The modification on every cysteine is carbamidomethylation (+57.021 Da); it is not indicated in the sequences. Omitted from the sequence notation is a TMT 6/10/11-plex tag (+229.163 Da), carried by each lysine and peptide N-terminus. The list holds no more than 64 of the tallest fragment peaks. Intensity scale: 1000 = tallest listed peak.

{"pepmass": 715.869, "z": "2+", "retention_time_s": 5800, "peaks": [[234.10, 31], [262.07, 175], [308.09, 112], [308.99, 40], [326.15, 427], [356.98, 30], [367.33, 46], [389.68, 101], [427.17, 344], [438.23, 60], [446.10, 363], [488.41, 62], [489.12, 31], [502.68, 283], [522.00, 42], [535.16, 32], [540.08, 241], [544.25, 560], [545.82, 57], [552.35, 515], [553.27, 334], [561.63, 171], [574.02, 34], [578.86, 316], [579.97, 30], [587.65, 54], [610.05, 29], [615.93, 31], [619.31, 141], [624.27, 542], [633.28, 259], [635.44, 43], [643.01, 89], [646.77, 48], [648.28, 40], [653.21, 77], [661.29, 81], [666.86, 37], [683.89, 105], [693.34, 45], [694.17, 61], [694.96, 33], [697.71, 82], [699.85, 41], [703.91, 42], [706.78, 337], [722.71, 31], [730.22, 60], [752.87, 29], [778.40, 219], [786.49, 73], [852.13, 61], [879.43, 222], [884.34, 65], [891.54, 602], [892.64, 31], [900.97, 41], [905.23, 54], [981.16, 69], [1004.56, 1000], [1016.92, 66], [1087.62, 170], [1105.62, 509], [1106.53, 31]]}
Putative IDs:
- HANPELLTCF (secure, 99%)
PTMs: only the fixed ones; Formula: C61[13C]4H100N15[15N]O18S; Matched intensity: 52%; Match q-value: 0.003; Neutral mass: 1429.723 Da; Cleavage: one end was not made by the enzyme; Order taken from the database: P4-E5
Identified fragments:
- 326.15: y2
- 427.17: y3
- 540.08: y4
- 879.43: y7
- 367.33: b1
- 438.23: b2
- 552.35: b3
- 778.40: b5
- 389.68: b5 2+
- 891.54: b6
- 1004.56: b7
- 1105.62: b8
- 633.28: b9 2+
- 308.09: y2-H2O
- 1087.62: b8-H2O
- 706.78: parent-H2O 2+
- 892.64: b6 13C
- 1106.53: b8 13C

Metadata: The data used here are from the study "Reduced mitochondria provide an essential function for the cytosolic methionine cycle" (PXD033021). Sample species: Paratrimastix pyriformis. The sample: material: cells; tmt channels: differential centrifugation subcellular fractions (LOPIT). Protease used: trypsin. Spectra from Orbitrap Fusion, fragmentation method CID. Fragment m/z values are accurate only to about 0.5.